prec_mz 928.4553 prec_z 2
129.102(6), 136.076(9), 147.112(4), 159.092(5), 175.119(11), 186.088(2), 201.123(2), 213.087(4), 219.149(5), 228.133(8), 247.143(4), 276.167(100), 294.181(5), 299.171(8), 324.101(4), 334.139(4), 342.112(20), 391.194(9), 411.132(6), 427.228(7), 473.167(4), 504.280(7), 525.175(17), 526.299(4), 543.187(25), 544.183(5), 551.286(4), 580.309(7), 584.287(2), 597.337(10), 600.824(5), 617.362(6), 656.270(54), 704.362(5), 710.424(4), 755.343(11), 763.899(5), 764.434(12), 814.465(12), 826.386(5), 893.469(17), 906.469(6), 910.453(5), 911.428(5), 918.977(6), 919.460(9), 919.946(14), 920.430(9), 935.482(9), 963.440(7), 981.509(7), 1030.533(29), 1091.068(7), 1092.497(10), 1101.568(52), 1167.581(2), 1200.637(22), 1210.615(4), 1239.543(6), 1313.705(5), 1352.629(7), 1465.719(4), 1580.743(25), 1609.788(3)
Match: C[Pyro-carbamidomethyl]PTSNLVAHEFIIDTR
Probability correct: 70%
Neutral mass: 1854.896 Da
Matched peaks: y1 175.12, int(NL) 228.13, y2 276.17, b3-H2O 324.10, b3 342.11, y3 391.19, b4-H2O 411.13, y4 504.28, b5-H2O 525.18, b5 543.19, y9^2 551.29, y10^2 600.82, y5 617.36, b6 656.27, b7 755.34, y6 764.43, b8 826.39, y7 893.47, precursor-H2O^2 919.46, precursor-NH3^2 919.95, b9 963.44, y8 1030.53, y9 1101.57, y10 1200.64, b11 1239.54, b12 1352.63, b13 1465.72, b14 1580.74

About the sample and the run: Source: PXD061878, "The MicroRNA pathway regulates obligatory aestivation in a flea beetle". Species: Psylliodes chrysocephalus. The sample: material: whole body, adult females (pool of 4). Proteolytic enzyme: trypsin. The measurements used Q Exactive as the mass spectrometer and HCD for fragmentation.